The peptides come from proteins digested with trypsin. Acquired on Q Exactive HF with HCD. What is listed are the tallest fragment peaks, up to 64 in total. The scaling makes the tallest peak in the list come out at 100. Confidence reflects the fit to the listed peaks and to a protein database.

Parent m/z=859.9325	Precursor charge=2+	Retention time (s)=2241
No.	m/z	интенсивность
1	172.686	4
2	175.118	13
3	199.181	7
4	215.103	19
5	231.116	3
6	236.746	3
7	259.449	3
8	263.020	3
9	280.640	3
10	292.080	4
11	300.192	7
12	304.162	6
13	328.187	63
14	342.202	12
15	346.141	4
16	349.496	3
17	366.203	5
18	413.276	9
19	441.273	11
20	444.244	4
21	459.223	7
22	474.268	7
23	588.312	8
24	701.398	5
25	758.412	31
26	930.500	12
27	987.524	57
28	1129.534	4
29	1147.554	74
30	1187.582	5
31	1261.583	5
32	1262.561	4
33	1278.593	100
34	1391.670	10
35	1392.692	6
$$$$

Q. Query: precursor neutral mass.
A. Result 1717.850 Da; calc: (m/z − 1.00728) × 2.

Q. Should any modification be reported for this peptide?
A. Yes, as follows: carbamidomethylation on C6.

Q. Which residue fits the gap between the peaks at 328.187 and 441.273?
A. Difference 113.086, in line with leucine or isoleucine (L/I) (residue mass 113.084).

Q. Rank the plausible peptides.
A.
- VDLIMC[Carbamidomethyl]GATGLNAVER (prob. 99%)

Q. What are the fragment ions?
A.
y1 +R: 175.12
y2 +E: 304.16
y4 +AV: 474.27
y5 +N: 588.31
y6 +L: 701.40
y7 +G: 758.41
y9 +AT: 930.50
y10 +G: 987.52
y11 +C[Carbamidomethyl]: 1147.55
y12 +M: 1278.59
y13 +I: 1391.67
b2 +VD: 215.10
b3 +L: 328.19
b4 +I: 441.27
y11-H2O: 1129.53
y12-NH3: 1261.58
a3: 300.19
a4: 413.28
internal MC[Carbamidomethyl]: 292.08
internal DLI: 342.20

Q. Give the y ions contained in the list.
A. y1, y2, y4, y5, y6, y7, y9, y10, y11, y12 and y13.

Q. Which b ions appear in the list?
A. b2, b3 and b4.